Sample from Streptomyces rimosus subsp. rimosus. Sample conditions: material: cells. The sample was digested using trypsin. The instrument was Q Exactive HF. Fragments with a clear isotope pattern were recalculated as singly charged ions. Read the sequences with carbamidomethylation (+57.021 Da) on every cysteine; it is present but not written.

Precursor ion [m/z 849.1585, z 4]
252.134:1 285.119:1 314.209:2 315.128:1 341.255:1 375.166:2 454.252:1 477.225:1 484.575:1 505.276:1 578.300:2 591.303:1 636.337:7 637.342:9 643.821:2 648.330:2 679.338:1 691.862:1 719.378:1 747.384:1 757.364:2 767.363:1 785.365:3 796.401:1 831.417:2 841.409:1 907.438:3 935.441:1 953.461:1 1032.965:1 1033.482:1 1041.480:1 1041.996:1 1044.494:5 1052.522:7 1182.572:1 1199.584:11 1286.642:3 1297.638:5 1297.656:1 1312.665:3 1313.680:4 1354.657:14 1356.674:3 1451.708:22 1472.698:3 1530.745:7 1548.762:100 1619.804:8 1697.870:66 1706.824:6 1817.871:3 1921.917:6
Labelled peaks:
252.134,int(PPG)
375.166,b3
454.252,y4
477.225,b9 2+
484.575,y15 3+
505.276,int(PPGPGV)
591.303,y5
648.330,y6
719.378,y7
757.364,a7
785.365,b7
907.438,y9
935.441,b9-H2O
953.461,b9
1032.965,y21-NH3 2+
1041.480,y21 2+
1044.494,y10
1052.522,b10
1182.572,b11-NH3
1199.584,b11
1297.638,y13
1312.665,b12
1354.657,y14
1451.708,y15
1472.698,b13
1548.762,y16
1619.804,y17
1706.824,y18
1817.871,y19-NH3
1921.917,y20
Peptide: NPYTTAHPAVFLCSQSAPPGPGVHGMAGHHAAR
Est. probability: 99%
Other possibilities: none in contention
Modifications: only the fixed ones | Elemental formula: C148H221N47O42S2 | Calculated mass: 3392.6044 Da | Precursor error: +0.2 ppm | Matched intensity: 64% | Backbone bonds with an ion: 19 of 32 | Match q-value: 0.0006 | Protein: Zeta-carotene-forming phytoene desaturase (carA2, A0ABY3YWC2) | Taxon: Streptomyces rimosus | Stretches of unproven order: N1-Y3, T4-H7, P8-A9, S14-Q15, P21-V23, G25-M26, H30-R33